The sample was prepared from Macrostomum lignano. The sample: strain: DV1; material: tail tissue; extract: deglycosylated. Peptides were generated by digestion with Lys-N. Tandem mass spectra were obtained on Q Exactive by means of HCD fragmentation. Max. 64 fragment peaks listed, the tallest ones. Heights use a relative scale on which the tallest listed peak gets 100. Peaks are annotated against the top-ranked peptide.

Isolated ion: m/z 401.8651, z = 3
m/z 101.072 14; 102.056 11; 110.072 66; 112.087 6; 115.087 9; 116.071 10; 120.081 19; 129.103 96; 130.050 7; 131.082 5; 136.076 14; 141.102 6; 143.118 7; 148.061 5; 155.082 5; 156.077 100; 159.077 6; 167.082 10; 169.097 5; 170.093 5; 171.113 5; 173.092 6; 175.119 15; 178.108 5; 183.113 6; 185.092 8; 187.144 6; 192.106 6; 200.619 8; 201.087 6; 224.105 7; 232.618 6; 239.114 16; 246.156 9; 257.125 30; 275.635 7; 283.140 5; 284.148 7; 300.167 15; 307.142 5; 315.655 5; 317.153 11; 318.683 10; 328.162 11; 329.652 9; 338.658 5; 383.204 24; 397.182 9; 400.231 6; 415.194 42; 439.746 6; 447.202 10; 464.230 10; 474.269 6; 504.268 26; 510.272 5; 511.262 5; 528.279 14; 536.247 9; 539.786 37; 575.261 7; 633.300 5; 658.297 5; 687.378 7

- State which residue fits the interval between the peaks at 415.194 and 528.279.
  The gap equals 113.085 and corresponds to leucine or isoleucine (L/I), which has a residue mass of 113.084.

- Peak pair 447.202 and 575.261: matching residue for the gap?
  Observed difference: 128.059. Matching residue: glutamine (Q). Residue mass: 128.059.

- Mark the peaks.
  101.072 (Q immonium); 110.072 (H immonium); 131.082 (SA-CO internal); 155.082 (AT-H2O internal); 156.077 (y1); 159.077 (SA internal); 169.097 (b2-NH3); 173.092 (AT internal); 224.105 (b5 2+); 239.114 (y2-H2O); 257.125 (y2); 283.140 (b4-NH3); 300.167 (b4); 328.162 (y3); 329.652 (b7-H2O 2+); 338.658 (b7 2+); 383.204 (b5-CH4SO); 397.182 (y4-H2O); 415.194 (y4); 447.202 (b5); 510.272 (y5-H2O); 511.262 (b6-CH4SO); 528.279 (y5); 575.261 (b6); 658.297 (b7-H2O)

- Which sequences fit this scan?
  1. KGGGM[Oxidation]QTISATH (0.99)

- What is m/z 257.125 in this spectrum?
  What appears at m/z 257.125 is y2, namely the last 2 residues (TH), charge 1+.